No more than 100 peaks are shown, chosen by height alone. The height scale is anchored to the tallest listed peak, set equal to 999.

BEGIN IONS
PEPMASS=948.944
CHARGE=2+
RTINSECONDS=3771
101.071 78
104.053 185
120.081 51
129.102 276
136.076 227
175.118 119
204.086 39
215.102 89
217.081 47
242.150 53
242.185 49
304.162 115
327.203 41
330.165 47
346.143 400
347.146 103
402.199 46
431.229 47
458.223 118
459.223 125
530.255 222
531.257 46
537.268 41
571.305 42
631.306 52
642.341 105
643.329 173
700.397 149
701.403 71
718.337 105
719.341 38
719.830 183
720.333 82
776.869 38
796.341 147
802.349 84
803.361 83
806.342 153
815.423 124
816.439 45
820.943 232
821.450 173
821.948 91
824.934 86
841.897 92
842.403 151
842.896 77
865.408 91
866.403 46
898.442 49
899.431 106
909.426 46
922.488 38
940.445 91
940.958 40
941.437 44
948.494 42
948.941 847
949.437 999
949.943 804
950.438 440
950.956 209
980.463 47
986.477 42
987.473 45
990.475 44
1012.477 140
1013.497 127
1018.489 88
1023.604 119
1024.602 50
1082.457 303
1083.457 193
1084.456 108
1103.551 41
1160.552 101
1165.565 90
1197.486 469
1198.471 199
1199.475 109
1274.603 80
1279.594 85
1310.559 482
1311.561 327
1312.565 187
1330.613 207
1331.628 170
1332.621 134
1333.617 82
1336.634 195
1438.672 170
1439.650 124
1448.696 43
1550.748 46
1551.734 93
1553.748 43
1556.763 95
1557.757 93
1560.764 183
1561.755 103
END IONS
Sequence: VDMLKLDGC(+57.02)FSTPEER, probability 99%
Elemental formula: C80H129N21O28S2 | Explained intensity: 57% | Bonds covered: 12 of 15
Assigned peaks:
175.118	y1
304.162	y2
530.255	y4
631.306	y5
718.337	y6
865.408	y7
1082.457	y9
1197.486	y10
1310.559	y11
1438.672	y12
719.830	y12 2+
1551.734	y13
841.897	y14 2+
215.102	b2
346.143	b3
459.223	b4
700.397	b6
815.423	b7
431.229	a4
940.445	parent-NH3 2+
948.941	parent 2+
104.053	immonium M
120.081	immonium F
347.146	b3 iso1
531.257	y4 iso1
701.403	b6 iso1
719.341	y6 iso1
720.333	y12 2+ iso1
842.403	y14 2+ iso1
866.403	y7 iso1
949.437	parent 2+ iso1
949.943	parent 2+ iso2
950.438	parent 2+ iso3
1083.457	y9 iso1
1084.456	y9 iso2
1311.561	y11 iso1
1312.565	y11 iso2

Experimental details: The sample was prepared from Homo sapiens. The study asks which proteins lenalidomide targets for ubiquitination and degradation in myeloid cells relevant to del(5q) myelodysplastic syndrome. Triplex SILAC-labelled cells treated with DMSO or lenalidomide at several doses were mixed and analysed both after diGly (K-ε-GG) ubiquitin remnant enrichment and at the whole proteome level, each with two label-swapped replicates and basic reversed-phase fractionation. Sample conditions: extract: whole proteome; method: triplex SILAC (light/medium/heavy), basic reversed-phase fractionation, Q Exactive; silac mix: light lenalidomide 1 uM, medium lenalidomide 10 uM, heavy DMSO; fraction: 08. Peptides were produced with trypsin as the protease. The data were collected using HCD fragmentation.